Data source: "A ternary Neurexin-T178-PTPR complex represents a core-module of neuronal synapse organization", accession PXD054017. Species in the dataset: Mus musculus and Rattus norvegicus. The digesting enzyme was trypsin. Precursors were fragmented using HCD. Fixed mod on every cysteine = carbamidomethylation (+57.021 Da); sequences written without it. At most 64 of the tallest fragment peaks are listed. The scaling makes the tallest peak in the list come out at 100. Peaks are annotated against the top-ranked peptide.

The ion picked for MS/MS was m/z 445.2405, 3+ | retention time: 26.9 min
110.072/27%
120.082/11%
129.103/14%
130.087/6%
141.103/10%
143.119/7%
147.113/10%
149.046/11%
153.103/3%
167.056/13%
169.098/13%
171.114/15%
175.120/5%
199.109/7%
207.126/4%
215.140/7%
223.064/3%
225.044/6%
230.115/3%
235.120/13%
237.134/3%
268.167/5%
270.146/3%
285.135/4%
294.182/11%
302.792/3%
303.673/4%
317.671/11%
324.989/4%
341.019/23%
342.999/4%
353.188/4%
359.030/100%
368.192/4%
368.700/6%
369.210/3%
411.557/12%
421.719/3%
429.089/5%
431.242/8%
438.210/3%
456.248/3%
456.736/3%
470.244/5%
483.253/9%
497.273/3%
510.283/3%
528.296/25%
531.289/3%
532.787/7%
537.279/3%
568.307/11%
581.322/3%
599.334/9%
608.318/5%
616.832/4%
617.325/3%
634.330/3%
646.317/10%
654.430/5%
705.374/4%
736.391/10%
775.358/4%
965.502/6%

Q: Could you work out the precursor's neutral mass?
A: 1332.700 Da. Working: subtract the proton mass 1.00728 from the m/z, then multiply by 3.

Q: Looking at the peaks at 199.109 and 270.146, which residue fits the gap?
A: Gap of 71.037 observed, consistent with residue mass 71.037 for alanine (A).

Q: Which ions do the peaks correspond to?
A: 147.11 y_1, 294.18 y_2, 431.24 y_3, 528.30 y_4, 599.33 y_5, 736.39 y_6, 368.70 y_6^2+, 965.50 y_8, 483.25 y_8^2+, 532.79 y_9^2+, 568.31 y_10^2+, 616.83 y_11^2+, 411.56 y_11^3+, 199.11 b_2, 270.15 b_3, 368.19 b_7^2+, 129.10 y_1-H2O, 130.09 y_1-NH3, 510.28 y_4-H2O, 608.32 y_11-NH3^2+, 171.11 a_2, 268.17 int PAV, 438.21 int TQHA, 497.27 int PAVTQ, 634.33 int PAVTQH, 110.07 imm(H), 120.08 imm(F)

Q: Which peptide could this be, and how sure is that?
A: TPAVTQHAPHFK (99%)